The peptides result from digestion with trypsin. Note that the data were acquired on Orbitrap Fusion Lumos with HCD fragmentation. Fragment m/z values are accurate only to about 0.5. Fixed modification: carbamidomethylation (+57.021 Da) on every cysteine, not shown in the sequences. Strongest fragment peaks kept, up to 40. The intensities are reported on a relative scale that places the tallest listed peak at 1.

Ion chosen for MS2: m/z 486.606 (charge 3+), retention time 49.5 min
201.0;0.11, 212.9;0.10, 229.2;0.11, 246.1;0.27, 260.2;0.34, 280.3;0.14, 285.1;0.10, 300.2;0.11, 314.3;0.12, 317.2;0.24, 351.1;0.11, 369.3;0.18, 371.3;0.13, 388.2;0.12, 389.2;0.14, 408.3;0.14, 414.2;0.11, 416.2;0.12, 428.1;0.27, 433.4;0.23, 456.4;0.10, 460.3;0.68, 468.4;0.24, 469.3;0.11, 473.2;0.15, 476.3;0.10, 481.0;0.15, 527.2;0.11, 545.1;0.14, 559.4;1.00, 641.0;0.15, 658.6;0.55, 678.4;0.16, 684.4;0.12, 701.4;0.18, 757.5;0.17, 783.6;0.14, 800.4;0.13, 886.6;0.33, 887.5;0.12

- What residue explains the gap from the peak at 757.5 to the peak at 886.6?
  The interval measures 129.1 and matches glutamate (E), residue mass 129.0.

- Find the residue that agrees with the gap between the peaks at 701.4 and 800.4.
  The gap equals 99.0 and corresponds to valine (V), which has a residue mass of 99.1.

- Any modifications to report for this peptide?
  None.

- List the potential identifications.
  GVMNAVEVVVAELK (confidence 99%)

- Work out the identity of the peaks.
  y2 or a3 260.2
y5²⁺ 280.3
b7²⁺ 351.1
y3 389.2
y4 460.3
b5 473.2
y5 559.4
y6 658.6
b7 701.4
y7 757.5
b8 800.4
y8 886.6
y8 13C 887.5

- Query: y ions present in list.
  y3, y4, y5, y6, y7 and y8.

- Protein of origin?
  Chaperonin homolog Hsp-60, mitochondrial (hsp-60, P50140), residues 134 to 147.

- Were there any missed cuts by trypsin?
  None present.

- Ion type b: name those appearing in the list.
  b5, b7 and b8.